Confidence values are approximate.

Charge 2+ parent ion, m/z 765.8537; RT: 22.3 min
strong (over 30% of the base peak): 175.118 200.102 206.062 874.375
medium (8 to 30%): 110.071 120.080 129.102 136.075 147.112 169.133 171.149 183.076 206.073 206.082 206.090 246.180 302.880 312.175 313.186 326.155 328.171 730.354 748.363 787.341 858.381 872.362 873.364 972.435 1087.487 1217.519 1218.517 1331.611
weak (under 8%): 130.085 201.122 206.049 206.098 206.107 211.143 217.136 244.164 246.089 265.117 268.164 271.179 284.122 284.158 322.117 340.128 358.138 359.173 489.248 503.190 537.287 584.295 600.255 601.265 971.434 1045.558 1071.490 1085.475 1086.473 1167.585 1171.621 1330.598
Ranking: {"AQIMNVSW(ox)SADHR": 0.50, "AQIMNVSWSADH(ox)R": 0.20}
Same sequence; the site is what is uncertain.
Observed mass: 1529.693 Da
Ions assigned for the leading candidate:
| m/z | ion |
|---|---|
| 175.118 | y1 |
| 312.175 | y2 |
| 787.341 | y6 |
| 874.375 | y7 |
| 1087.487 | y9 |
| 1218.517 | y10 |
| 1331.611 | y11 |
| 200.102 | b2 |
| 313.186 | b3 |
| 183.076 | b2-NH3 |
| 246.089 | int. MN |
| 359.173 | int. IMN |
| 110.071 | immonium H |

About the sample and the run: Origin (species): Mus musculus. Experimental condition: genotype: wild type; treatment: anti-DBT antibody pull-down. Digestion of the proteins employed trypsin. Fragmentation by HCD; spectra measured on Q Exactive.